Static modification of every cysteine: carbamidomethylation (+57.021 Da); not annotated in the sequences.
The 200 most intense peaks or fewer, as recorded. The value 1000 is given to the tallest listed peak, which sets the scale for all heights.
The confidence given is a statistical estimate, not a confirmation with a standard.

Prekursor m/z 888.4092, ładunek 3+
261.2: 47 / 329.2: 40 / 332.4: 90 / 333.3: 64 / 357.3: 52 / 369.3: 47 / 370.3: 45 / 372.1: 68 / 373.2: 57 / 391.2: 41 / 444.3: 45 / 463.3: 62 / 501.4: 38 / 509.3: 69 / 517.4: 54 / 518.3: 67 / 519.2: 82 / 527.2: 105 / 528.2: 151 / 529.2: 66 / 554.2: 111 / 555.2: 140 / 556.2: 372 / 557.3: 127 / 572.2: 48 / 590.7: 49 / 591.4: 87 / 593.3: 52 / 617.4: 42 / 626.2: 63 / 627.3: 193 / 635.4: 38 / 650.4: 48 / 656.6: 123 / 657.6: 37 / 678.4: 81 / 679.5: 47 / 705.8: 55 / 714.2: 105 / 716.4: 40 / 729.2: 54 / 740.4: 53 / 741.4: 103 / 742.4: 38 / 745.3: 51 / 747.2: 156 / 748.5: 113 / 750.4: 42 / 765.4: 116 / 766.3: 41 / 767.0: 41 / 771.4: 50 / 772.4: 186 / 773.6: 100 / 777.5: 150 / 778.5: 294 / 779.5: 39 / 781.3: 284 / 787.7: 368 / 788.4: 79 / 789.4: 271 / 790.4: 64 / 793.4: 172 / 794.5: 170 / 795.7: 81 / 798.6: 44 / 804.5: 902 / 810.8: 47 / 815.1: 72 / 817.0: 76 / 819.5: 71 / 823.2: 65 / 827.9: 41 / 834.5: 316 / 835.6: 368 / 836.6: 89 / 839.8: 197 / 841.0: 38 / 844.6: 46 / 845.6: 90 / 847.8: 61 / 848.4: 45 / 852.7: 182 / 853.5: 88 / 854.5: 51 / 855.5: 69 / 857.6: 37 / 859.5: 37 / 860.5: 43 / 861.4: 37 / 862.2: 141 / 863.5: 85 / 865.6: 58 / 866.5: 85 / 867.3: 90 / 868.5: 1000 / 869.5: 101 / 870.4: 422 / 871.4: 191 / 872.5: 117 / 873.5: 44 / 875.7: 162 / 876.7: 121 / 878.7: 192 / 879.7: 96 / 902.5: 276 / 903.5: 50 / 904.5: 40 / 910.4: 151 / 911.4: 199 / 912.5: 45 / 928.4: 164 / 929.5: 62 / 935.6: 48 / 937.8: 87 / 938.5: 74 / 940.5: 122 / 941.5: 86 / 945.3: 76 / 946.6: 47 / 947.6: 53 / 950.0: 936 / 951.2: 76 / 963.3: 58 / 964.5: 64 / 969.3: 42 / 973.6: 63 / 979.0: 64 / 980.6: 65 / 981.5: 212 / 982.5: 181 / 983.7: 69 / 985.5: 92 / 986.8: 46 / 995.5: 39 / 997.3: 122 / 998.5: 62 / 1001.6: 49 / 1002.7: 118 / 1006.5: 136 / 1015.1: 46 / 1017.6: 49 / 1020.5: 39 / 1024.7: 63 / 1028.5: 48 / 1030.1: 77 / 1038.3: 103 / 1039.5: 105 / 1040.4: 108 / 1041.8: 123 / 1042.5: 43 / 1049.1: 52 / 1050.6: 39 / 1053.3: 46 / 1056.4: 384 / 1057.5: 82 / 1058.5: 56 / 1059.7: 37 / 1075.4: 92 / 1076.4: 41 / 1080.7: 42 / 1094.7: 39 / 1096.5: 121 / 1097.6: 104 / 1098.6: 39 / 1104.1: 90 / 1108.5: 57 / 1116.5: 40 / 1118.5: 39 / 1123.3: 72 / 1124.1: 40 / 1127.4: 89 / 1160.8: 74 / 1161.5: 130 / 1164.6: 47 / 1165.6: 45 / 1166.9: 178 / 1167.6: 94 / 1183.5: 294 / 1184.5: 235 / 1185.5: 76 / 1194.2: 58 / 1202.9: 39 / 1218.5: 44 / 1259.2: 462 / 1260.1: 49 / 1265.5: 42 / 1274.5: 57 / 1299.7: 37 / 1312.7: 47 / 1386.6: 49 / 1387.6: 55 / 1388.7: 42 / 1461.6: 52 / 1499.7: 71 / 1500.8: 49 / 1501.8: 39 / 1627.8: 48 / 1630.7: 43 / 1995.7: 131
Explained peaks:
mz,ion
868.5,y16++
950.0,y17++
804.5,y14++
1259.2,b23++
1056.4,b10+
902.5,y8+
789.4,y7+
911.4,b8-NH3+
839.8,y15++
772.4,y7-NH3+
928.4,b8+
1006.5,y18++
765.4,b7+
1039.5,b10-NH3+
773.6,y7-NH3+ 13C
1075.4,b19++
985.5,b9+
1104.1,b20++
1057.5,b10+ 13C
790.4,y7+ 13C
929.5,b8+ 13C
771.4,y7-H2O+
903.5,y8+ 13C
1001.6,y9+
912.5,b8-NH3+ 13C
1218.5,y11+
766.3,b7+ 13C
Assignment: TTNTYALYGAPYECGVIDCGNPVK
Assignment confidence: 90%
Mods: only the fixed ones
Formula: C116H175N29O39S2
Error: +0.5 ppm
Matched intensity: 29%
Backbone bonds with an ion: 12 of 23
Observed mass: 2662.206 Da
Order taken from the database: T1-A6, P11-E13, C14-G15, D18-C19, N21-V23

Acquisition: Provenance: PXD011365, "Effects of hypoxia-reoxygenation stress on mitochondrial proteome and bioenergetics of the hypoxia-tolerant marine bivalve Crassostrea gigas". organism=Magallana gigas. Recorded for this sample: material: gill mitochondria; extract: phosphoprotein-enriched mitochondrial proteins. Digestion protease: trypsin. Fragments were measured at unit resolution, so match them within 0.5 m/z.